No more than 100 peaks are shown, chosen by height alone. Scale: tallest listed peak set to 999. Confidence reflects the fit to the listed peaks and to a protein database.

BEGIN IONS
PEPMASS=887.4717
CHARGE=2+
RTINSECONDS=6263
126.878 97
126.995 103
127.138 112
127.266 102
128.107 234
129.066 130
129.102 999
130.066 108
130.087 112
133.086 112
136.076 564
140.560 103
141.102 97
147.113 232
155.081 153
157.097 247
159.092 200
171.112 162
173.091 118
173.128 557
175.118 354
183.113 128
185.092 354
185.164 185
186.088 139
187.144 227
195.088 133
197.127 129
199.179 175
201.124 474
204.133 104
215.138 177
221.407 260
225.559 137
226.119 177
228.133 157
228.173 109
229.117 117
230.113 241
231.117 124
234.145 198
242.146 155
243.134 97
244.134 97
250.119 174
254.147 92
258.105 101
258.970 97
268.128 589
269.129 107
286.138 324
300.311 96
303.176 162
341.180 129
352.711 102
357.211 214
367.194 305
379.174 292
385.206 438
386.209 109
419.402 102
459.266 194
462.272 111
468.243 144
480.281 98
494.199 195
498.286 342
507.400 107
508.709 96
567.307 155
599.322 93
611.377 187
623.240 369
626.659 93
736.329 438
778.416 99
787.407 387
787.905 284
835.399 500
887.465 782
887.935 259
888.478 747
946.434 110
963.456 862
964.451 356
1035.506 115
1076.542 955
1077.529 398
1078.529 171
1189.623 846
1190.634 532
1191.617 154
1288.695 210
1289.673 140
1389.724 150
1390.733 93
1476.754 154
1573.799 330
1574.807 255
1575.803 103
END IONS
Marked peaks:
- y1, 175.118
- y3, 379.174
- y4, 494.199
- y5, 623.240
- y6, 736.329
- y7, 835.399
- y8, 963.456
- y9, 1076.542
- y10, 1189.623
- y11, 1288.695
- y12, 1389.724
- y13, 1476.754
- y14, 1573.799
- y14++, 787.407
- b2, 201.124
- b4, 385.206
- y8-NH3, 946.434
- y14-H2O++, 778.416
- b2-H2O, 183.113
- b4-H2O, 367.194
- b5-H2O, 468.243
- b6-H2O, 567.307
- a2, 173.128
- a4, 357.211
- internal PS-CO, 157.097
- internal PS, 185.092
- internal LE-CO, 215.138
- internal QV, 228.133
- internal LE, 243.134
- internal TPS-H2O, 268.128
- internal TPS, 286.138
- internal PSTVLL, 611.377
- internal TPS-H2O isotope, 269.129
- b4 isotope, 386.209
- y14++ isotope, 787.905
- y8 isotope, 964.451
- y10 isotope, 1190.634
- y12 isotope, 1390.733
- y14 isotope, 1574.807
- y14 2nd isotope, 1575.803
Rank 1: VTPSTVLLQVLEDTCR - secure, 99%
Mods: none | Chemical formula: C76H132N20O26S | Error: -3.0 ppm | Bonds covered: 13 of 15 | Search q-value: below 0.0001 | From protein: Tether containing UBX domain for GLUT4 (ASPSCR1, Q9BZE9) | Position in protein: 26-41

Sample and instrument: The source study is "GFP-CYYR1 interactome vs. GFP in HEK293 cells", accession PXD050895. The origin of the sample is Homo sapiens. The peptides come from proteins digested with trypsin. The spectra come from Q Exactive HF-X, and fragmentation was by HCD.